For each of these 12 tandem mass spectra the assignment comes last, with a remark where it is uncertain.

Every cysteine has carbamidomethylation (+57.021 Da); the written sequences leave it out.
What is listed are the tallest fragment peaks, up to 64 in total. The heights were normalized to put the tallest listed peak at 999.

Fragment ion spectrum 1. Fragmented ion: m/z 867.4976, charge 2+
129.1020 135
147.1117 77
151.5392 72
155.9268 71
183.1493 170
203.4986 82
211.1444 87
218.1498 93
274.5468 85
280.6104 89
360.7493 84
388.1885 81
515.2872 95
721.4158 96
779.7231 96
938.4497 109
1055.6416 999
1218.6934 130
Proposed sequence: KADSIYPIVSAASIVAK at M+1, probability 90%
Backbone bonds with an ion: 4 of 16
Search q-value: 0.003
Ion assignments:
- y(1)-H2O, 129.1020
- y(1), 147.1117
- int(PI-CO), 183.1493
- int(PI), 211.1444
- y(2), 218.1498
- b(5), 515.2872
- y(11), 1055.6416
- y(12), 1218.6934

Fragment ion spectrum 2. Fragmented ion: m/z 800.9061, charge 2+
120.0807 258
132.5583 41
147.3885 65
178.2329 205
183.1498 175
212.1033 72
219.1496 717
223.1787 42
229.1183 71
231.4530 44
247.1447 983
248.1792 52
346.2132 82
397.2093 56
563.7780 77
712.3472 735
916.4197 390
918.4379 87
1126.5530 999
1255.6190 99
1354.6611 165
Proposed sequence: VFVEPIGEW[+15.9949]SFFK, probability 35%
Ion assignments:
- Imm-F, 120.0807
- a(2), 219.1496
- int(VE), 229.1183
- b(2), 247.1447
- b(3), 346.2132
- int(EPIG), 397.2093
- y(9)++, 563.7780
- y(5)-H2O, 712.3472
- y(7), 916.4197
- y(9), 1126.5530
- y(10), 1255.6190
- y(11), 1354.6611

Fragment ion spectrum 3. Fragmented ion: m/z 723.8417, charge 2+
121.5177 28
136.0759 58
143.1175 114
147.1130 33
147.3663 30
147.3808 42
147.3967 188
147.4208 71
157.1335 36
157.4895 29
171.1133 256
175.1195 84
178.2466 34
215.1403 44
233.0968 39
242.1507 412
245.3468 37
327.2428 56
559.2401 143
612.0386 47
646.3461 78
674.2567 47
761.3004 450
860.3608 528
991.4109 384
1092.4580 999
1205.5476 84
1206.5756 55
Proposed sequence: GLAITMVSDEN[-17.0265]DAK, probability 70%
Ion assignments:
- a(2), 143.1175
- y(1), 147.1130
- b(2), 171.1133
- int(IT), 215.1403
- int(TM), 233.0968
- b(3), 242.1507
- y(5), 559.2401
- y(6), 674.2567
- y(7), 761.3004
- y(8), 860.3608
- y(9), 991.4109
- y(10), 1092.4580
- y(11), 1205.5476

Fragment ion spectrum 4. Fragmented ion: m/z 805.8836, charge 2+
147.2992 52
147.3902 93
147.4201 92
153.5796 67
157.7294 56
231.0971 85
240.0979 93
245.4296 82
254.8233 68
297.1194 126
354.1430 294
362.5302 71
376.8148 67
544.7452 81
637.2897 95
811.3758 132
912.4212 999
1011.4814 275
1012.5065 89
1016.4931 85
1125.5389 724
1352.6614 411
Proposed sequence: EQGGINVTSSNNSFR at M+1, probability 90%
Backbone bonds with an ion: 5 of 14
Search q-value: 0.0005
From protein: Uncharacterized protein LOC113493451 (LOC113493451, A0A7E5VG26)
Protein's organism: Trichoplusia ni
Ion assignments:
- b(2)-H2O, 240.0979
- b(3)-H2O, 297.1194
- b(4)-H2O, 354.1430
- y(7), 811.3758
- y(8), 912.4212
- y(9), 1011.4814
- y(10), 1125.5389
- y(13), 1352.6614

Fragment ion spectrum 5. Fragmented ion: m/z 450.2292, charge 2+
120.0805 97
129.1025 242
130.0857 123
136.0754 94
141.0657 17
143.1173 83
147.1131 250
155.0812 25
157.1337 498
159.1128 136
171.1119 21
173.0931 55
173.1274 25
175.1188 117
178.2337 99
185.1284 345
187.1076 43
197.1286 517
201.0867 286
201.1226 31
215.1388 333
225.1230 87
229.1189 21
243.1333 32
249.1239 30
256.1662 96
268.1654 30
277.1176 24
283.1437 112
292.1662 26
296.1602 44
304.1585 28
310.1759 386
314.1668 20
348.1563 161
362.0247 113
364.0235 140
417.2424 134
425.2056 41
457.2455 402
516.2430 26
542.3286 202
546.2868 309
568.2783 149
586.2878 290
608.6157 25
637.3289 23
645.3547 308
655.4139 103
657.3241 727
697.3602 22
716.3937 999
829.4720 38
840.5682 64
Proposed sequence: ELAEFYK, probability 99%
Error: +0.2 ppm
Backbone bonds with an ion: 5 of 6
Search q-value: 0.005
Ion assignments:
- Imm-F, 120.0805
- y(1)-H2O, 129.1025
- y(1)-NH3, 130.0857
- Imm-Y, 136.0754
- y(1), 147.1131
- a(2), 215.1388
- b(2)-H2O, 225.1230
- b(2), 243.1333
- y(2)-H2O, 292.1662
- b(3)-H2O, 296.1602
- y(2), 310.1759
- b(3), 314.1668
- int(AEF), 348.1563
- b(4)-H2O, 425.2056
- y(3), 457.2455
- y(4)-H2O, 568.2783
- y(4), 586.2878
- y(5), 657.3241

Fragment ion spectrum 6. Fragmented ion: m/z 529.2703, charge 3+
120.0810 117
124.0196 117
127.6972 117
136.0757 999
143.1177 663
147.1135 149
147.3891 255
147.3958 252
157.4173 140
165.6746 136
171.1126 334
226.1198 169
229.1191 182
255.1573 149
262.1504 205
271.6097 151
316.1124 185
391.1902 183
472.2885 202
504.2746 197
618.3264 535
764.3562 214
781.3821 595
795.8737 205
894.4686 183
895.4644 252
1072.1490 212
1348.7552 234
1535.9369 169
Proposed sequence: AVLDEYIYNLESR at M+1, probability 99%
Backbone bonds with an ion: 7 of 12
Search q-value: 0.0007
From protein: Regulator of nonsense transcripts 2 isoform X1 (LOC113493211, A0A7E5VF56)
Protein's organism: Trichoplusia ni
Ion assignments:
- Imm-Y, 136.0757
- a(2), 143.1177
- b(2), 171.1126
- int(LD), 229.1191
- y(2), 262.1504
- y(3), 391.1902
- y(4), 504.2746
- y(5), 618.3264
- y(6)-NH3, 764.3562
- y(6), 781.3821
- y(7), 894.4686
- y(7) isotope, 895.4644

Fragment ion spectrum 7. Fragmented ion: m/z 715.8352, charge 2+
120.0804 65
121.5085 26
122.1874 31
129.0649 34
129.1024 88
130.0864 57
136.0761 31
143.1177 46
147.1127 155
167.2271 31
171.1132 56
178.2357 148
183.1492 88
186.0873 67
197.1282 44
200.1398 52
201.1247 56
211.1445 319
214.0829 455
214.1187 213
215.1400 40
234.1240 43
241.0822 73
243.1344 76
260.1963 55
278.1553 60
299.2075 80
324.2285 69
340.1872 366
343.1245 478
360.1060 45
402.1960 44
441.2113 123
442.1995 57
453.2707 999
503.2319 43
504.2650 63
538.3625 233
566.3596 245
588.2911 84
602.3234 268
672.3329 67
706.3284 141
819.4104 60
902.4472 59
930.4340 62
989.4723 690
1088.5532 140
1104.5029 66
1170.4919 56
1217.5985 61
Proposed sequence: [+27.9949]-GQEVSSNIFYMK, probability 90%
Error: +0.8 ppm
Backbone bonds with an ion: 8 of 11
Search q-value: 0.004
Ion assignments:
- Imm-F, 120.0804
- y(1)-H2O, 129.1024
- y(1)-NH3, 130.0864
- Imm-Y, 136.0761
- y(1), 147.1127
- a(2), 186.0873
- b(2), 214.0829
- y(2), 278.1553
- b(3), 343.1245
- y(3), 441.2113
- b(4), 442.1995
- y(4), 588.2911
- y(7), 902.4472
- y(8), 989.4723
- y(9), 1088.5532
- y(10), 1217.5985

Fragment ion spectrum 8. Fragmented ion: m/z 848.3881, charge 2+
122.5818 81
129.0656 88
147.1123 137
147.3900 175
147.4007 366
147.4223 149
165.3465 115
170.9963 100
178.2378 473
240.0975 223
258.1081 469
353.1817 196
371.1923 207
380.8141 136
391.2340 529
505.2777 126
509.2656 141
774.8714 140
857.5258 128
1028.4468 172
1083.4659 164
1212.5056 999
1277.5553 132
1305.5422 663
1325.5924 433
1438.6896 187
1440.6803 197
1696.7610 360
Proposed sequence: EQLLEMFDYNPFK, carrying a sodium ion in place of a proton (+21.982 Da) at an undetermined site, probability 90%
Ion assignments:
- y(1), 147.1123
- b(2)-H2O, 240.0975
- b(2), 258.1081
- b(3)-H2O, 353.1817
- b(3), 371.1923
- y(3), 391.2340
- y(4), 505.2777
- y(12)-H2O++, 774.8714
- b(8), 1028.4468
- y(8), 1083.4659
- y(9), 1212.5056
- a(10), 1277.5553
- b(10), 1305.5422
- y(10), 1325.5924
- y(11), 1438.6896

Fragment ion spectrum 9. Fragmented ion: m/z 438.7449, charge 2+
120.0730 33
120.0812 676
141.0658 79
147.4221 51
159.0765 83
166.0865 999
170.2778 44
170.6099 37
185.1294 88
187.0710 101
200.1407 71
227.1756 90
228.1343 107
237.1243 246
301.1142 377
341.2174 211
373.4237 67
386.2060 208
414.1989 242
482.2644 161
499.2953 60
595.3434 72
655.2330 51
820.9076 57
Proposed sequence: GENLILAF, probability 98%
Error: -0.0 ppm
Backbone bonds with an ion: 5 of 7
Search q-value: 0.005
From protein: Eukaryotic translation initiation factor 3 subunit M (LOC113508254, A0A7E5X1G5)
Protein's organism: Trichoplusia ni
Ion assignments:
- Imm-F, 120.0812
- a(2), 159.0765
- y(1), 166.0865
- int(LA), 185.1294
- b(2), 187.0710
- int(NL-CO), 200.1407
- int(LI), 227.1756
- int(NL), 228.1343
- y(2), 237.1243
- b(3), 301.1142
- int(NLI), 341.2174
- a(4), 386.2060
- b(4), 414.1989

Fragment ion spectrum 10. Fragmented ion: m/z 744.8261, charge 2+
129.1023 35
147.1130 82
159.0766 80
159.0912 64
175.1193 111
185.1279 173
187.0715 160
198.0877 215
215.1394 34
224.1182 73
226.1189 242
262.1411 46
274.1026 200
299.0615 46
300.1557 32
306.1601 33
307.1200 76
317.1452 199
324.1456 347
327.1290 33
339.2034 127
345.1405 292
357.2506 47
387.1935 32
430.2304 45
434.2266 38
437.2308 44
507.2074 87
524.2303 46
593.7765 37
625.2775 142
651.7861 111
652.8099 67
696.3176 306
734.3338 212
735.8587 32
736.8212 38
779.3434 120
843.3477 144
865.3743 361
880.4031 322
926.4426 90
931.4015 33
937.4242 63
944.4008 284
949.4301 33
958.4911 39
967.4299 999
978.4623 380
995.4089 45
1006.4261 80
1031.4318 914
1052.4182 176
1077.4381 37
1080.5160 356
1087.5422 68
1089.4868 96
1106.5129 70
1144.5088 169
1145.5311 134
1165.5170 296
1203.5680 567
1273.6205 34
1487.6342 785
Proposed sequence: ASGEISTM[+15.9949]ATW[+31.9898]MR, probability 90%
Error: -0.5 ppm
Backbone bonds with an ion: 10 of 12
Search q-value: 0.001
From protein: Glutamate--cysteine ligase (LOC113492726, A0A7E5VCZ2)
Protein's organism: Trichoplusia ni
Ion assignments:
- b(2), 159.0766
- Imm-W, 159.0912
- y(1), 175.1193
- b(3)-H2O, 198.0877
- int(SGE), 274.1026
- int(GEI), 300.1557
- y(2), 306.1601
- a(4), 317.1452
- b(4)-H2O, 327.1290
- b(4), 345.1405
- y(3)-NH3, 507.2074
- y(3), 524.2303
- y(4), 625.2775
- y(5), 696.3176
- y(6), 843.3477
- y(7)-CH4SO, 880.4031
- y(7), 944.4008
- y(8)-CH4SO, 967.4299
- y(8), 1031.4318
- y(9)-CH4SO, 1080.5160
- y(9), 1144.5088

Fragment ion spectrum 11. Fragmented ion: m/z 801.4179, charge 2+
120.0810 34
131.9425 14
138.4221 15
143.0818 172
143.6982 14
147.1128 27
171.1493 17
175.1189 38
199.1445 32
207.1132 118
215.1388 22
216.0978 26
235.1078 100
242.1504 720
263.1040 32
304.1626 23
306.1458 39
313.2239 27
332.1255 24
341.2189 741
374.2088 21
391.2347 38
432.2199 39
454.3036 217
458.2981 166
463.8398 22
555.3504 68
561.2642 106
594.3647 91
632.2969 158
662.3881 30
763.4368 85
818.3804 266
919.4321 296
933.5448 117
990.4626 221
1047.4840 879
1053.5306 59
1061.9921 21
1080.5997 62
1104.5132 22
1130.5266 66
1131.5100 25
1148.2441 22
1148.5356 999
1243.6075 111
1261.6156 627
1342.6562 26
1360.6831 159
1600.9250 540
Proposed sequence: [+43.0058]-VVVLTGATWAEQER, probability 90%
Error: +0.2 ppm
Backbone bonds with an ion: 13 of 13
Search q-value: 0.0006
From protein: E1 ubiquitin-activating enzyme (LOC113501820, A0A7E5WEQ8)
Protein's organism: Trichoplusia ni
Ion assignments:
- b(1), 143.0818
- int(VV-CO), 171.1493
- y(1), 175.1189
- int(VV), 199.1445
- int(LT), 215.1388
- b(2), 242.1504
- y(2), 304.1626
- a(3), 313.2239
- b(3), 341.2189
- y(3), 432.2199
- b(4), 454.3036
- b(5), 555.3504
- y(4), 561.2642
- b(6)-H2O, 594.3647
- y(5), 632.2969
- y(6), 818.3804
- y(7), 919.4321
- y(8), 990.4626
- y(9), 1047.4840
- y(10)-H2O, 1130.5266
- y(10)-NH3, 1131.5100
- y(10), 1148.5356
- y(11)-H2O, 1243.6075
- y(11), 1261.6156
- y(12), 1360.6831

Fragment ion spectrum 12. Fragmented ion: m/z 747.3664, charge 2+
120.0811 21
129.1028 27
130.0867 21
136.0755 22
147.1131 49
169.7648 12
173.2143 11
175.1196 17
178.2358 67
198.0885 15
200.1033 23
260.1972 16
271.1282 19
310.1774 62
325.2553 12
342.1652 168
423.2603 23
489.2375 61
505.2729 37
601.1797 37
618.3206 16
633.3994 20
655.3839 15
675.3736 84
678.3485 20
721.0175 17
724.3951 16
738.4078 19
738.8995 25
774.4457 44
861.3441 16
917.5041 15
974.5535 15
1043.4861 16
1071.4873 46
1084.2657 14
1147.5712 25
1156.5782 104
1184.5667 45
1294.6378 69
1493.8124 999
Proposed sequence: AQFDDYVPLLYK + a sodium ion in place of a proton (+21.982 Da) (site open), probability 90%
Ion assignments:
- Imm-F, 120.0811
- y(1)-H2O, 129.1028
- y(1)-NH3, 130.0867
- Imm-Y, 136.0755
- y(1), 147.1131
- b(2), 200.1033
- y(2), 310.1774
- y(3), 423.2603
- y(5), 633.3994
- b(7), 861.3441
- a(9), 1043.4861
- b(9), 1071.4873
- y(9), 1147.5712
- b(10), 1184.5667
- y(10), 1294.6378

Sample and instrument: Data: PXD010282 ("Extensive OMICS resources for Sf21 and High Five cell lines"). Organisms in this study: Spodoptera frugiperda and Trichoplusia ni. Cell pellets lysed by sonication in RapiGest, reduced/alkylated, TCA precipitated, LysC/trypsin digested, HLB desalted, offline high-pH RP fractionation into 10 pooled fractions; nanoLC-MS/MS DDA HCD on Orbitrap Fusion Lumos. For digestion, trypsin was used. Fragments with a clear isotope pattern were recalculated as singly charged ions.